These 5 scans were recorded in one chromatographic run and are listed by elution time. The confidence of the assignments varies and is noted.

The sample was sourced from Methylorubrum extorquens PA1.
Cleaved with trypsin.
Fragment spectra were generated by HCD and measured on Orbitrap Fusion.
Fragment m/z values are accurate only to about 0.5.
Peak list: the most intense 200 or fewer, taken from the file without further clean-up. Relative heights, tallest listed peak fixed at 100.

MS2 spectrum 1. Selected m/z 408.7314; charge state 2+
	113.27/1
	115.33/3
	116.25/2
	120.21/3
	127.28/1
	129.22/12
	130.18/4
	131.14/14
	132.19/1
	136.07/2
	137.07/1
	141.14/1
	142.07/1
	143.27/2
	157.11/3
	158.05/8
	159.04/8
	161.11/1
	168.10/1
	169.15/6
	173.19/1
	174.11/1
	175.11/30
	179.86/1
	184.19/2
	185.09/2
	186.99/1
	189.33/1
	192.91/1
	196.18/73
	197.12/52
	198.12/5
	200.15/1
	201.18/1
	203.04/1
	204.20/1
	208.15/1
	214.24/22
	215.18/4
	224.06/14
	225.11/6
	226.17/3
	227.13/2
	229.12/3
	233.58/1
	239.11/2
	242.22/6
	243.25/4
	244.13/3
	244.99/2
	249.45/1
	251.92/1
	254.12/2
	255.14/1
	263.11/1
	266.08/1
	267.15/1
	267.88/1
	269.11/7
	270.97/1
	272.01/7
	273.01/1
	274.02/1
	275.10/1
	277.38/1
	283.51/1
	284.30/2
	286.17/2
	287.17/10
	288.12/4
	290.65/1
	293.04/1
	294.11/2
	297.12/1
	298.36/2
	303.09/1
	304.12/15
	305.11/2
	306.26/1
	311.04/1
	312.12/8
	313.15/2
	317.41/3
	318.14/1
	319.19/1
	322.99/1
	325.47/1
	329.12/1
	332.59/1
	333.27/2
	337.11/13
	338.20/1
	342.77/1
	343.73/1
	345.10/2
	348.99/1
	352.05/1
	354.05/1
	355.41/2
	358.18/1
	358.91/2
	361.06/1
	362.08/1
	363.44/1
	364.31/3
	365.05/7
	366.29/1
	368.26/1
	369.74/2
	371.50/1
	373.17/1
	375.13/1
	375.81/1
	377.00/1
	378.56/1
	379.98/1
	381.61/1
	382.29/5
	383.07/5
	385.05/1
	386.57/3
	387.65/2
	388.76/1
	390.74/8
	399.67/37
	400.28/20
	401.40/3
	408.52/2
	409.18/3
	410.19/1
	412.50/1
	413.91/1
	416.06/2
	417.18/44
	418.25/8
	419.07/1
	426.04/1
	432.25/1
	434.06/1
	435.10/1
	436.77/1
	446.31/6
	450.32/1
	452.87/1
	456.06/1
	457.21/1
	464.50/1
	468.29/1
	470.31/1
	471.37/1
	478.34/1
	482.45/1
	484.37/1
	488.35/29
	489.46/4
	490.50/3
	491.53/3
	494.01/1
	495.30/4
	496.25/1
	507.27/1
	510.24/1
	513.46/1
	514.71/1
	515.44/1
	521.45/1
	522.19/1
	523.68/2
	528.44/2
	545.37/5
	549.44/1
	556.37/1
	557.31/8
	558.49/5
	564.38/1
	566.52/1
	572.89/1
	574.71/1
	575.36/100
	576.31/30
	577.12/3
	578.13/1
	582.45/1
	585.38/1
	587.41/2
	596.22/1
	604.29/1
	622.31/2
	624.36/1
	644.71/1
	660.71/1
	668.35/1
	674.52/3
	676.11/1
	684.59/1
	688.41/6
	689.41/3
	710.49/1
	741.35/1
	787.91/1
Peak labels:
  175.11 y1 +R
  304.12 y2 +E
  417.18 y3 +L
  488.35 y4 +A
  575.36 y5 +S
  688.41 y6 +I
  242.22 b2 +QI
  157.11 y1-H2O
  158.05 y1-NH3
  287.17 y2-NH3
  557.31 y5-H2O
  224.06 b2-H2O
  312.12 b3-NH3
  382.29 b4-H2O
  495.30 b5-H2O
  214.24 a2
  399.67 precursor-H2O^2
  418.25 y3 13C
  489.46 y4 13C
  496.25 b5-H2O 13C
  576.31 y5 13C
Best match: QISALER
Certainty: 95%
Next best: -
Precursor error: -2.3 ppm; Intensity explained: 45%; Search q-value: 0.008; From protein: LysR family transcriptional regulator (BK022_18770, A0A1S1NXM7)

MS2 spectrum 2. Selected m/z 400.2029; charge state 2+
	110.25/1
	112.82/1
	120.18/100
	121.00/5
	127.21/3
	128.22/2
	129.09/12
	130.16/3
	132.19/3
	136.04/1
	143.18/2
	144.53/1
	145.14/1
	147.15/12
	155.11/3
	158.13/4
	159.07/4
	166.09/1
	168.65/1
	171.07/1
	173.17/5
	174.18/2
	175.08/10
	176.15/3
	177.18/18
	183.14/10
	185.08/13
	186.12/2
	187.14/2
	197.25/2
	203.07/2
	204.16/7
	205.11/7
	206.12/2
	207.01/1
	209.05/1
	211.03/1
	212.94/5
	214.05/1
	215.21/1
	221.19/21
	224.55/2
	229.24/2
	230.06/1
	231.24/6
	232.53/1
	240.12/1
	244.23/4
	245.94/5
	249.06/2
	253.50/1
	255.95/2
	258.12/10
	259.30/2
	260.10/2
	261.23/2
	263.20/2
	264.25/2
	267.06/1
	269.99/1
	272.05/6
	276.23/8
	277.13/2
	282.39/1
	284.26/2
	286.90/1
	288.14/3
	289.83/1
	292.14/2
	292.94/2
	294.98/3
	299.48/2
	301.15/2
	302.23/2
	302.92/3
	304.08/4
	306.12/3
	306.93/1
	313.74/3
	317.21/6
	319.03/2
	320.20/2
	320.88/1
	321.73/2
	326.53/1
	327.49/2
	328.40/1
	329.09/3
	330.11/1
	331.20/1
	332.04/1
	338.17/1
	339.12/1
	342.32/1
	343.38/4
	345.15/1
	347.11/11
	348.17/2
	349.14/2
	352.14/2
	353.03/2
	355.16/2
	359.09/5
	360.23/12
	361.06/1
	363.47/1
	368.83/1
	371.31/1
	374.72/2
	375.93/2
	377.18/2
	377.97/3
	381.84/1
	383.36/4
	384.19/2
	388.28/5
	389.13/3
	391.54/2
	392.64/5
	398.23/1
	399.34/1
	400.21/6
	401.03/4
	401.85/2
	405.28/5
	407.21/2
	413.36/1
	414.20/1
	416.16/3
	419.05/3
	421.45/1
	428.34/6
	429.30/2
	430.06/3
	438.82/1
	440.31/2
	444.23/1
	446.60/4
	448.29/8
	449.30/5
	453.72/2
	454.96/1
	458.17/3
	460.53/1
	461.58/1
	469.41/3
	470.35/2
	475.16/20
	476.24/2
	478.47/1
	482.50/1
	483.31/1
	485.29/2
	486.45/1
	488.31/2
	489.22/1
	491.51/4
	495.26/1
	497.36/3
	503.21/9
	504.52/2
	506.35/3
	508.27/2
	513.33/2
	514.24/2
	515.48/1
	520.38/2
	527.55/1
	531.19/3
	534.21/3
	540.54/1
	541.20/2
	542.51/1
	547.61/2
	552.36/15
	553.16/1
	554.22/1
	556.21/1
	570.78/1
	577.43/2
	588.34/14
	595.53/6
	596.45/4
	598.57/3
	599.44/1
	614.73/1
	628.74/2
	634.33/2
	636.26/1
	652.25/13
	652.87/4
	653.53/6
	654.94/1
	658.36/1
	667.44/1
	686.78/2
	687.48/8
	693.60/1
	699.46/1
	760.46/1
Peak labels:
  147.15 y1 +K
  276.23 y2 +E
  347.11 y3 +A
  448.29 y4 +T
  652.25 y6 +GF
  352.14 b3 +FGF
  129.09 y1-H2O
  258.12 y2-H2O
  177.18 a2
Best match: FGFTAEK
Certainty: 90%
Next best: -
Precursor error: +0.1 ppm; Intensity explained: 13%; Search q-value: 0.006; From protein: Transketolase (tkt, A0AAX3WE77)

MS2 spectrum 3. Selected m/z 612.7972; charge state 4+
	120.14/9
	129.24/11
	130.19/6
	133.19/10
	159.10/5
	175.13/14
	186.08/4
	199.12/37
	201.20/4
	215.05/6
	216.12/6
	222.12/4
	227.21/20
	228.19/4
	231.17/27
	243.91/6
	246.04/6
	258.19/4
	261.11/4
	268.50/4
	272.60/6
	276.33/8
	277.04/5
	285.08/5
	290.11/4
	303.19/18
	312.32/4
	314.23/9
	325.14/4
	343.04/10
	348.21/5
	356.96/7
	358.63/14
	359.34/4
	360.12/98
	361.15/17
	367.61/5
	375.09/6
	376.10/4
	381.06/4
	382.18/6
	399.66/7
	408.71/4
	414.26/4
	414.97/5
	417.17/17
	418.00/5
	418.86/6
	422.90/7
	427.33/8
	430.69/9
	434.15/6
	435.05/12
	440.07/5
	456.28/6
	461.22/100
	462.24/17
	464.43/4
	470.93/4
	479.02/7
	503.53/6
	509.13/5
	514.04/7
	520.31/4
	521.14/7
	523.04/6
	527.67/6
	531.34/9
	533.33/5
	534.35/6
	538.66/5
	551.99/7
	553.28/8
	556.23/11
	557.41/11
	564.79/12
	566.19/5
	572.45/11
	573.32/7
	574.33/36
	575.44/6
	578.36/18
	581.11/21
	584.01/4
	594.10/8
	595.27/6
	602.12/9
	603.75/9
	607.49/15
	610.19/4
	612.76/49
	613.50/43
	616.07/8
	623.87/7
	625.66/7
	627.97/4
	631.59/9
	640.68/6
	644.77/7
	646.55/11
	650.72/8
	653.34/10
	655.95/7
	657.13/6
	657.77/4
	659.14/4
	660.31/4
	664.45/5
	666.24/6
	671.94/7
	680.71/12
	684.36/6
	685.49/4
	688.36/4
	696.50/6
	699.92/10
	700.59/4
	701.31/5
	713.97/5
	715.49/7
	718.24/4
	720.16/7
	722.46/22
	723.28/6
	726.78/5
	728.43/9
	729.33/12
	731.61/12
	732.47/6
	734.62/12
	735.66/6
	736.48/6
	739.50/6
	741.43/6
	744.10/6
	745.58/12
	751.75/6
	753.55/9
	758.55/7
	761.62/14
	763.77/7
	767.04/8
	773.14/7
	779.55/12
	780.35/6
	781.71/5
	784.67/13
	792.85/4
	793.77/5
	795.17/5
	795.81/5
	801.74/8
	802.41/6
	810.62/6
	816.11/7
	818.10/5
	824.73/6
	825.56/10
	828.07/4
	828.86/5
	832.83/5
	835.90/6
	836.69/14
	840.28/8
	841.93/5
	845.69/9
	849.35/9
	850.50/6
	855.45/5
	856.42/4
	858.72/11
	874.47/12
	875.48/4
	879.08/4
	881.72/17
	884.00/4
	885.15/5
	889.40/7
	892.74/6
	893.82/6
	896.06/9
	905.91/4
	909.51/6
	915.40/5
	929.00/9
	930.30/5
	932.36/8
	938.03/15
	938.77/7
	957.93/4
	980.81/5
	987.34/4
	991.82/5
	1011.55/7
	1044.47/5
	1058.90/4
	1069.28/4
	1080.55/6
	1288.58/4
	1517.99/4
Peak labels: none
Best match: unassigned

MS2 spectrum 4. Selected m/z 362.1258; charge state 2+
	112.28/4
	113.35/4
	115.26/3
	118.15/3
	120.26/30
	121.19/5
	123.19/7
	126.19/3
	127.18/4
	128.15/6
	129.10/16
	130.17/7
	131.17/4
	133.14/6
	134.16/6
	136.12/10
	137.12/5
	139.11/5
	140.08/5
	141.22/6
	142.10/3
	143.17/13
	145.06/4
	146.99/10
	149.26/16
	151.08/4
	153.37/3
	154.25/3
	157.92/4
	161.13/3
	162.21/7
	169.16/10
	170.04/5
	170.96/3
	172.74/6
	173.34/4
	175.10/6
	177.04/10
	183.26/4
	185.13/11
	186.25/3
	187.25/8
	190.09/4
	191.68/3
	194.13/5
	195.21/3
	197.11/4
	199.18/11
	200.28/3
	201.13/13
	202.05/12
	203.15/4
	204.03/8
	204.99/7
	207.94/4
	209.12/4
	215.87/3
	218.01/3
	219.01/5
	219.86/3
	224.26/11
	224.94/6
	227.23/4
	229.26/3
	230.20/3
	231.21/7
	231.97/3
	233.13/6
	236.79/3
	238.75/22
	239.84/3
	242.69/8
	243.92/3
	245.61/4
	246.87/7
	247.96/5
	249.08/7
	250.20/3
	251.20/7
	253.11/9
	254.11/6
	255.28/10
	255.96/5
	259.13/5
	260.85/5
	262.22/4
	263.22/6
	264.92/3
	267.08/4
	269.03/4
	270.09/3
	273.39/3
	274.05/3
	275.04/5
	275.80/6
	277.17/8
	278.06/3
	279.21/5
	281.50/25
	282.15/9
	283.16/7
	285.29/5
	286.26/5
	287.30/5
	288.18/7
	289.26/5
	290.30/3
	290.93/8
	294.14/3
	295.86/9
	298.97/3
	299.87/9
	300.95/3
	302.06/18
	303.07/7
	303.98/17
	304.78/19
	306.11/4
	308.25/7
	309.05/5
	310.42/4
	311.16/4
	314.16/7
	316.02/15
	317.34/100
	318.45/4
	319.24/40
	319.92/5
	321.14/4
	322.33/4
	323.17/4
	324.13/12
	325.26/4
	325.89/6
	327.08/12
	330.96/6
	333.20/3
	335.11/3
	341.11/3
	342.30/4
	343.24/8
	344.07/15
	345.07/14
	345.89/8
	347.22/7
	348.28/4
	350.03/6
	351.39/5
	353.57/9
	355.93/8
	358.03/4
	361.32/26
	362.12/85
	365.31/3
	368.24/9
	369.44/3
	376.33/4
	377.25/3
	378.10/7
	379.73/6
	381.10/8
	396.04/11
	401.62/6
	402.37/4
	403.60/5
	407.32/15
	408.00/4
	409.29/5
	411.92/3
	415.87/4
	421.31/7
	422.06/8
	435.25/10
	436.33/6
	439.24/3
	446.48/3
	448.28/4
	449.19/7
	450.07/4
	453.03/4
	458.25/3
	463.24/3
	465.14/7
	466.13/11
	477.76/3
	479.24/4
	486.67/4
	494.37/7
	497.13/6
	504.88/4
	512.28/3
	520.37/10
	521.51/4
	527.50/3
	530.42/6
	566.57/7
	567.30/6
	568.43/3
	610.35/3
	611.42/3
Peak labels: none
Best match: unidentified

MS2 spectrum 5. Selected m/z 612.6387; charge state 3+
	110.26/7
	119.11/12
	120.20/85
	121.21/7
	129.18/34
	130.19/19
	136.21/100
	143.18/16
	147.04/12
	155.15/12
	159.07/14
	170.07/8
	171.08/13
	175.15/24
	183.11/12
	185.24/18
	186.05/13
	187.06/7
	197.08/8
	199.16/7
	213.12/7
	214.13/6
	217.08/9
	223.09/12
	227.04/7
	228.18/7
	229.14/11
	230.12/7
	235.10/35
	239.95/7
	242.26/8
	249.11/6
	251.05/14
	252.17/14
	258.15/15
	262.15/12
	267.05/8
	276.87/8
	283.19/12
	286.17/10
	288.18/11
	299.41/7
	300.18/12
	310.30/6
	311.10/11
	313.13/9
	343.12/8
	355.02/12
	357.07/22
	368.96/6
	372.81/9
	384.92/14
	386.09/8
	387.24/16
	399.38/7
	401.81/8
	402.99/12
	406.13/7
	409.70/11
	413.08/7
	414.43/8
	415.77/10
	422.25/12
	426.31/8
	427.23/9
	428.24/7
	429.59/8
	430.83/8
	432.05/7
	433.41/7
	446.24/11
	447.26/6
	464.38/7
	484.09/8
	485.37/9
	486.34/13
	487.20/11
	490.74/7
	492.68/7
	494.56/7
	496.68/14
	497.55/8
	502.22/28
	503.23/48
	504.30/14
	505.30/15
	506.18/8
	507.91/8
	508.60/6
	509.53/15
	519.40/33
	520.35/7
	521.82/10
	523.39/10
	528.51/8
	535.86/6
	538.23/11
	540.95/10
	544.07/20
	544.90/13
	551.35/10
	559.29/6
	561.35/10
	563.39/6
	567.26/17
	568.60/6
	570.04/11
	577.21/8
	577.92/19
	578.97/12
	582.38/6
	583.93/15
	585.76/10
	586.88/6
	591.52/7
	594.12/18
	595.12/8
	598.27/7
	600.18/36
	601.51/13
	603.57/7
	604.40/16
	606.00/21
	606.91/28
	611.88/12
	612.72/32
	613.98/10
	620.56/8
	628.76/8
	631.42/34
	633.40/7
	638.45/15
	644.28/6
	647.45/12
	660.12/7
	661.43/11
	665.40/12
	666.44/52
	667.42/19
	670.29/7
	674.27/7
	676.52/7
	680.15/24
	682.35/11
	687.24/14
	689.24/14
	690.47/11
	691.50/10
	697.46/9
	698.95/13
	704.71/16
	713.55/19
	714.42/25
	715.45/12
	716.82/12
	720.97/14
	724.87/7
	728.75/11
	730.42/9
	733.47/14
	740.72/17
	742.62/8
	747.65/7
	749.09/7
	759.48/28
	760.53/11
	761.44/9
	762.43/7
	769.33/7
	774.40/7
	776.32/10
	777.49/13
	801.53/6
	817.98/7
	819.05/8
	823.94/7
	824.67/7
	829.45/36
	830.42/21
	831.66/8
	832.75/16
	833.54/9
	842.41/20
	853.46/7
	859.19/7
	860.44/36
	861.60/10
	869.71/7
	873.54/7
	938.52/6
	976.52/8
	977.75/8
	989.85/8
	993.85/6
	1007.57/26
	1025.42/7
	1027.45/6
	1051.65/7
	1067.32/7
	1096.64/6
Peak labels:
  175.15 y1 +R
  288.18 y2 +L
  631.42 y5 +EDV
  759.48 y6 +Q
  860.44 y7 +T
  430.83 y7^2
  1007.57 y8 +F
  519.40 b5
  666.44 b6 +F
  829.45 b7 +Y
  976.52 b8 +F
  485.37 y4-NH3
  387.24 y3 or b4-H2O
  120.20 immonium F
  136.21 immonium Y
  520.35 b5 13C
  667.42 b6 13C
  760.53 y6 13C
  830.42 b7 13C
  861.60 y7 13C
Best match: HIGPNFYFTQEDVLR
Certainty: 98%
Next best: -
Precursor error: -3.2 ppm; Intensity explained: 22%; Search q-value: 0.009